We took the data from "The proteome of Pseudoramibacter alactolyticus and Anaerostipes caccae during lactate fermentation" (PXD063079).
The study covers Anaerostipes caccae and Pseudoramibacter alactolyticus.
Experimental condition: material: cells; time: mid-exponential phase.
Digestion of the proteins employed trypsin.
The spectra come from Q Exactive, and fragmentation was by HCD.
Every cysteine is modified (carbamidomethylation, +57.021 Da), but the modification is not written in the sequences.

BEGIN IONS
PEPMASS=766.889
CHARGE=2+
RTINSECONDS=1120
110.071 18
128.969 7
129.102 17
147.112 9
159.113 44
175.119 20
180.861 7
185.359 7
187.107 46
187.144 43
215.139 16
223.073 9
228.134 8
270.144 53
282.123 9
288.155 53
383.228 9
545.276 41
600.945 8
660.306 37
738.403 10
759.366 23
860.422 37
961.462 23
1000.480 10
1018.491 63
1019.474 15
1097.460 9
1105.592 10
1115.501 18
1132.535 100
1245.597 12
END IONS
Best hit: SVTINGTTVDQQNR
How sure: 99%
PTMs: none | Monoisotopic mass: 1531.7590 Da | Intensity explained: 79% | Bond coverage: 9 of 13 | Source protein: Glycosyl hydrolase family 25 (HMP0721_0693, E6MFB0) | Residues: 454-467 | Species: Pseudoramibacter alactolyticus | Neutral mass: 1531.763 Da
Annotation:
159.113 → a2
175.119 → y1
187.107 → b2
187.144 → internal TI-CO
215.139 → internal TI
228.134 → internal IN
270.144 → b3-H2O
288.155 → b3
383.228 → b4-H2O
545.276 → y4
660.306 → y5
860.422 → y7
961.462 → y8
1000.480 → y9-H2O
1018.491 → y9
1115.501 → y10-NH3
1132.535 → y10